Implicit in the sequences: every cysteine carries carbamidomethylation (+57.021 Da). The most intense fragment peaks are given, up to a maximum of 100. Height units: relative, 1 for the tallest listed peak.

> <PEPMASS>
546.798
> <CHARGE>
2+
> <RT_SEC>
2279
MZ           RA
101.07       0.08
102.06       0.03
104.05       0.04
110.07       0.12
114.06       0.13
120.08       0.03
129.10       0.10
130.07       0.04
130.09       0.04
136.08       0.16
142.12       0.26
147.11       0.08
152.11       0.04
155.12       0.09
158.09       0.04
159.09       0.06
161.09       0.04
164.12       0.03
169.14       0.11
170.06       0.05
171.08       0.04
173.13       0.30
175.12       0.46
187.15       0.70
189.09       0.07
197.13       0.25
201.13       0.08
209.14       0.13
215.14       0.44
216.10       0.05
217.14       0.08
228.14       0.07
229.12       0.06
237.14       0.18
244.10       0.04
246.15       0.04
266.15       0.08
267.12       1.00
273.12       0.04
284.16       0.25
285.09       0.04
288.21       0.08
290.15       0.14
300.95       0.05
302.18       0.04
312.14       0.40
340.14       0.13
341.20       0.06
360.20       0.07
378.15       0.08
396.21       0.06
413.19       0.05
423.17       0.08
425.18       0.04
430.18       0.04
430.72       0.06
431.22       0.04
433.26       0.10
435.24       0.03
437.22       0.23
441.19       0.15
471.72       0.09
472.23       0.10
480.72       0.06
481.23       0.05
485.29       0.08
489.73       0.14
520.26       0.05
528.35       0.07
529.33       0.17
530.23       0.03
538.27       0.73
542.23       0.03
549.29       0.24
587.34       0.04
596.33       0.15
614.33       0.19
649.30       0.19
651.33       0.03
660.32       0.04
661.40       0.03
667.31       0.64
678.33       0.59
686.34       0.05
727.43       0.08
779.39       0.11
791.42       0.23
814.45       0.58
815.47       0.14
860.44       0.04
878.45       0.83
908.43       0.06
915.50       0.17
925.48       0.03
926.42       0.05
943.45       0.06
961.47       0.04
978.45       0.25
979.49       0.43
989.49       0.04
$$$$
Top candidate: ITSIENM(ox)IR (prob. 0.99)
Chemical formula: C45H81N13O16S | Matched intensity: 37% | Cleavages seen: 7 of 8 | Protein match: Transcription elongation factor GreA (greA, A0AAW9KAW1) | Neutral mass: 1091.581 Da | Order not fixed by the main ion series: I1-T2
Peaks accounted for:
102.06,E immonium
104.05,M immonium
158.09,y1-NH3
175.12,y1
187.15,a2
197.13,b2-H2O
215.14,b2
284.16,b3-H2O
288.21,y2
302.18,b3
396.21,y6++
430.72,y7-H2O++
431.22,y7-NH3++
435.24,y3
485.29,y4-CH4SO
549.29,y4
614.33,y5-CH4SO
660.32,y5-H2O
678.33,y5
791.42,y6
814.45,y7-CH4SO
860.44,y7-H2O
878.45,y7
915.50,y8-CH4SO
Probable co-eluting peptide: HVPVYVQEDMVGHK [z=3] - y1 147.11, b2 237.14, y3 341.20, b4 433.26, b5 596.33, y6 686.34

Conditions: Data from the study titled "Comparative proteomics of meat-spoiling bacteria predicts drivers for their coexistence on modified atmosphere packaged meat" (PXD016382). Experimental condition: material: bacterial cells; medium: meat simulation medium; time: exponential growth phase. The sample was digested using trypsin. Mass spectrometer Q Exactive HF-X, fragmentation HCD.